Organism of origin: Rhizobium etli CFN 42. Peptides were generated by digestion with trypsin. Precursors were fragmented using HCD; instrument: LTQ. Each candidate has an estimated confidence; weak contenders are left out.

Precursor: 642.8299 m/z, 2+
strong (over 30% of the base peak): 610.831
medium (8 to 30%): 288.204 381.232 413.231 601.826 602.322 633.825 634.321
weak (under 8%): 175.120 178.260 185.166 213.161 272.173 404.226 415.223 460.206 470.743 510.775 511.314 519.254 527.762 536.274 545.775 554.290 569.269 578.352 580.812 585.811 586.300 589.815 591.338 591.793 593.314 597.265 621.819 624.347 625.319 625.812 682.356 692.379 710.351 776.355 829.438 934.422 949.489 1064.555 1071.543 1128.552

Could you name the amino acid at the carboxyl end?
Arginine, written R.

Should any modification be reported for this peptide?
Yes, modified as follows: oxidation on M8.

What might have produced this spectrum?
LSGSDHIM[+15.9949]RPR
Chance of being right: 0.99
Other contenders: none

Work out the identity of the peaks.
precursor-CH4SO^2 at 610.831, y(6)^2 at 413.231, y(6)-CH4SO^2 at 381.232, precursor-NH3^2 at 634.321, precursor-H2O^2 at 633.825, y(2) at 272.173, y(1) at 175.120, a(7) at 682.356, int HIM[+15.9949]R at 554.290, a(6) at 569.269, b(7) at 710.351, b(6) at 597.265, y(7)^2 at 470.743, y(4)-CH4SO at 511.314, b(9)-CH4SO at 949.489, b(5) at 460.206

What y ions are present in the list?
y1, y2, y6 and y7.

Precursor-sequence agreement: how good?
The error is +3.7 ppm, given a calculated m/z of 642.8275.

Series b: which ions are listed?
b5, b6 and b7.

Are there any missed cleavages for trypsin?
There are none.